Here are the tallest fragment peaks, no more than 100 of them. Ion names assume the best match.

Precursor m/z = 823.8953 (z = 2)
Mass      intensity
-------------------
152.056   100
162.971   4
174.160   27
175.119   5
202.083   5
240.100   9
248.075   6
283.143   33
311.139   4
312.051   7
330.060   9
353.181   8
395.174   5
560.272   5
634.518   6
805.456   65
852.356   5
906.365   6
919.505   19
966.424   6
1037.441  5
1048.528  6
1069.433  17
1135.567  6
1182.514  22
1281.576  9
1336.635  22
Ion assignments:
mz,ion
175.119,y1 +R
805.456,y7
919.505,y8 +N
1048.528,y9 +E
1135.567,y10 +S
1336.635,y12 +SN
311.139,b2 +FY
283.143,a2
Likeliest peptide: FYSNSENPYASIVR (confidence 0.90)
Modifications: none; Monoisotopic mass: 1645.7736 Da; Matched intensity: 38%; Cleavages seen: 6 of 13; Protein's organism: Caenorhabditis elegans

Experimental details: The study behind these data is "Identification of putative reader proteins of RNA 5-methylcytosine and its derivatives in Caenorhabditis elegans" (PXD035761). The material is from Caenorhabditis elegans. Experimental condition: material: whole worm lysate, RNA bait pulldown; time: gravid adult; medium: NGM plates with E. coli HB101. The protein sample was treated with trypsin for digestion. MS used: Q Exactive. The peak lists were processed by MaxQuant, which moves fragments of known charge to their 1+ m/z.